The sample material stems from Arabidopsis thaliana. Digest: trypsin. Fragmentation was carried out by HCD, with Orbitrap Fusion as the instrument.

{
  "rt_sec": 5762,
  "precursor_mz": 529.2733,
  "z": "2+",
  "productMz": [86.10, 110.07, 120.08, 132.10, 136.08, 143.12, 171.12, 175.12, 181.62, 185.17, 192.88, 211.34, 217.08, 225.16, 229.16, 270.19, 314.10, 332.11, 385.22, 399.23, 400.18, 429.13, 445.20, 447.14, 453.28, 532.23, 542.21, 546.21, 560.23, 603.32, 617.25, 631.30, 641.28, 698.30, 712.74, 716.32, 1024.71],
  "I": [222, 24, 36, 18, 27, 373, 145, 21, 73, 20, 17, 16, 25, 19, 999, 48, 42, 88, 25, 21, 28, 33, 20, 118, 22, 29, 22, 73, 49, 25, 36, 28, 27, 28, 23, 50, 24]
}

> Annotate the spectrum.
132.10 y1 | 229.16 y2 | 171.12 b2 | 270.19 b3 | 385.22 b4 | 716.32 b7 | 698.30 b7-H2O | 143.12 a2 | 217.08 int SE | 314.10 int DSE-H2O | 332.11 int DSE | 447.14 int DSED | 86.10 imm L/I

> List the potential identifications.
- GIVDSEDLPL 0.99